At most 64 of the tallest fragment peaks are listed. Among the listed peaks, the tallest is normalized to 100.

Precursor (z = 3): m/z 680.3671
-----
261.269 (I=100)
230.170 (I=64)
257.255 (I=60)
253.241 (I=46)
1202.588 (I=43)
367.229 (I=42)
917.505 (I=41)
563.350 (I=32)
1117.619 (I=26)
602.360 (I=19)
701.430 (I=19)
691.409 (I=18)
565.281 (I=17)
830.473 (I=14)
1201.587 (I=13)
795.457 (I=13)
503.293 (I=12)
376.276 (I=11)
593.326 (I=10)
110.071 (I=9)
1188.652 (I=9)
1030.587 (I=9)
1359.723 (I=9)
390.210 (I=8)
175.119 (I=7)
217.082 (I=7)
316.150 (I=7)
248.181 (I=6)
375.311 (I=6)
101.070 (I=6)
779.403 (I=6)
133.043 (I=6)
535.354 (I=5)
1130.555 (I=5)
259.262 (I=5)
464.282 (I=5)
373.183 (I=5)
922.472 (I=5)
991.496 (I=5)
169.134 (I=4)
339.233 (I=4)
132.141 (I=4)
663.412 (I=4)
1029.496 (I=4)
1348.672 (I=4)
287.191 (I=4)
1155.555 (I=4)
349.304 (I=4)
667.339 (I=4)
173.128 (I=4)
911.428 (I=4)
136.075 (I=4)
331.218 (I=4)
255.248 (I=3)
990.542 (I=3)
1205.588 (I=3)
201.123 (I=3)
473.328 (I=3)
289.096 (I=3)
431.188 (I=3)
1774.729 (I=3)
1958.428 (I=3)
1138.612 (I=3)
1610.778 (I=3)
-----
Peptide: (+229.16)-HPVQC(+57.02)ASLSEVVISQR [99%]
PTMs: a TMT 6/10/11-plex tag on the N-terminus and carbamidomethylation on C5 | Theoretical neutral mass: 2038.0832 Da | Precursor mass error: -1.9 ppm | Explained intensity: 47% | Protein's organism: Mytilus galloprovincialis | Order not fixed by the main ion series: S14-Q15
Annotation: 101.070: imm. Q; 110.071: imm. H; 133.043: imm. C(cam); 175.119: y_1+; 230.170: tag ion; 316.150: internal SEV; 339.233: a_1+; 367.229: b_1+; 373.183: y_3-NH3+; 390.210: y_3+; 464.282: b_2+; 503.293: y_4+; 535.354: a_3+; 563.350: b_3+; 602.360: y_5+; 663.412: a_4+; 691.409: b_4+; 701.430: y_6+; 779.403: y_14-H2O++; 830.473: y_7+; 917.505: y_8+; 922.472: b_6+; 991.496: b_7-H2O+; 1030.587: y_9+; 1117.619: y_10+; 1188.652: y_11+

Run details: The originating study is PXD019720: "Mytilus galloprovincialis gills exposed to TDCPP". Organism: Mytilus galloprovincialis. Experimental condition: run type: fraction series; material: gills; mixed conditions: control, solvent control (acetone) and TDCPP 10 µg/L at 7 and 28 days; extract: high pH reversed-phase peptide fraction; fraction: fraction 7. The protease here was trypsin. Acquisition instrument: LTQ Orbitrap Elite.